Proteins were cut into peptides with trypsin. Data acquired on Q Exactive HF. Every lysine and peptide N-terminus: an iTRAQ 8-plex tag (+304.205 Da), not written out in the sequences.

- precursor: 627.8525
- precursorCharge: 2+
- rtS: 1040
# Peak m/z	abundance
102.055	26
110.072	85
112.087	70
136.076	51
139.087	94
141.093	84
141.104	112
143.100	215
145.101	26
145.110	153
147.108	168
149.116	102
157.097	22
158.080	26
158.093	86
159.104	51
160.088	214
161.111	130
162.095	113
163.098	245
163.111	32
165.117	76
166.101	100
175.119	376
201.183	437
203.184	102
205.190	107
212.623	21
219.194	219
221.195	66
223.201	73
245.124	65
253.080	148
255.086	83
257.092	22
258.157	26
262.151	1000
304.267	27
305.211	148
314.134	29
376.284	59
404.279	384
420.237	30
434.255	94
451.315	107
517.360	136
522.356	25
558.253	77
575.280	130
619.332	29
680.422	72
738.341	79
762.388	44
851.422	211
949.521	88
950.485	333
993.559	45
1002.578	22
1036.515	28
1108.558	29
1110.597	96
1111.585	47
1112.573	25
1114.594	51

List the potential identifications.
  VIYPTDSR, 99%

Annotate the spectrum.
- 112.09: R-NH3 immonium
- 136.08: Y immonium
- 158.09: y1-NH3
- 175.12: y1
- 245.12: y2-NH3
- 262.15: y2
- 305.21: cleaved tag
- 314.13: int(PTD)
- 376.28: a1
- 404.28: b1
- 517.36: b2
- 558.25: y5-NH3
- 575.28: y5
- 619.33: parent-NH3++
- 680.42: b3
- 738.34: y6
- 851.42: y7
- 993.56: b6

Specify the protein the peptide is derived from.
Choline transporter-like protein 2 (A0A3Q1FEN0), residues 63 to 70; number of other genes with the same peptide: 4.

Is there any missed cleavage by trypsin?
Zero.